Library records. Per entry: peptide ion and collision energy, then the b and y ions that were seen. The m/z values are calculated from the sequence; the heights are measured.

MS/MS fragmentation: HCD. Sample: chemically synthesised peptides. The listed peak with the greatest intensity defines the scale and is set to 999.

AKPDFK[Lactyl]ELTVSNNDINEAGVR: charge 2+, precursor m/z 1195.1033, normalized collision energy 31
175.119 / 608 (y1); 200.139 / 175 (b2); 274.187 / 59 (y2); 297.192 / 36 (b3); 331.209 / 253 (y3); 402.246 / 36 (y4); 412.219 / 250 (b4); 531.289 / 145 (y5); 559.287 / 101 (b5); 644.318 / 187 (y12 2+)
645.331 / 84 (y6); 758.416 / 24 (y7); 759.404 / 365 (b6); 873.442 / 453 (y8); 888.446 / 307 (b7); 987.485 / 167 (y9); 989.497 / 206 (y17 2+); 1001.530 / 44 (b8); 1095.537 / 610 (y19 2+); 1101.528 / 420 (y10)
1102.578 / 411 (b9); 1188.560 / 999 (y11); 1201.646 / 316 (b10); 1287.629 / 422 (y12); 1288.678 / 462 (b11); 1388.676 / 748 (y13); 1501.760 / 555 (y14); 1630.803 / 129 (y15)

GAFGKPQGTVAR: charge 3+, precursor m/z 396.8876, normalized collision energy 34
129.066 / 105 (b2); 175.119 / 107 (y1); 246.156 / 46 (y2); 345.224 / 47 (y3); 364.706 / 343 (y7 2+); 428.754 / 47 (y8 2+); 446.272 / 37 (y4); 457.264 / 46 (y9 2+); 503.294 / 286 (y5); 530.799 / 21 (y10 2+)
631.352 / 194 (y6); 728.405 / 999 (y7); 856.500 / 5 (y8); 913.521 / 18 (y9)

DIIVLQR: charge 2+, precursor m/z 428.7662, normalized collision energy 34
175.119 / 284 (y1); 229.118 / 347 (b2); 303.178 / 103 (y2); 342.202 / 56 (b3); 416.262 / 494 (y3); 515.330 / 851 (y4); 628.414 / 999 (y5)

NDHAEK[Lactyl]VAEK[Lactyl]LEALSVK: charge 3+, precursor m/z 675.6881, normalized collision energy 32
147.113 / 366 (y1); 184.072 / 8 (b3 2+); 223.652 / 8 (y4 2+); 230.077 / 5 (b2); 246.181 / 203 (y2); 333.213 / 460 (y3); 367.136 / 126 (b3); 384.170 / 468 (b6 2+); 433.704 / 109 (b7 2+); 438.173 / 158 (b4)
446.297 / 231 (y4); 469.222 / 66 (b8 2+); 480.292 / 159 (y8 2+); 517.334 / 442 (y5); 533.744 / 18 (b9 2+); 544.814 / 44 (y9 2+); 567.216 / 330 (b5); 580.332 / 27 (y10 2+); 633.802 / 133 (b10 2+); 646.377 / 754 (y6)
690.344 / 22 (b11 2+); 759.461 / 946 (y7); 767.332 / 999 (b6); 790.384 / 6 (b13 2+); 866.400 / 716 (b7); 937.437 / 247 (b8); 959.577 / 474 (y8); 1066.480 / 368 (b9); 1088.620 / 419 (y9); 1159.657 / 296 (y10)
1258.725 / 3 (y11); 1266.596 / 30 (b10)

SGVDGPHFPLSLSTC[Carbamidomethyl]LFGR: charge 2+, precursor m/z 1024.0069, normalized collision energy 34
145.061 / 12 (b2); 175.119 / 129 (y1); 232.140 / 31 (y2); 244.129 / 16 (b3); 379.209 / 30 (y3); 492.293 / 20 (y4); 650.289 / 174 (b7); 753.371 / 26 (y6); 767.895 / 12 (y13 2+); 797.358 / 133 (b8)
840.403 / 54 (y7); 844.932 / 29 (y15 2+); 953.487 / 32 (y8); 980.491 / 17 (y18 2+); 1007.495 / 20 (b10); 1040.519 / 119 (y9); 1153.603 / 27 (y10); 1207.611 / 28 (b12); 1250.656 / 999 (y11); 1397.725 / 234 (y12)
1534.783 / 53 (y13); 1688.858 / 13 (y15)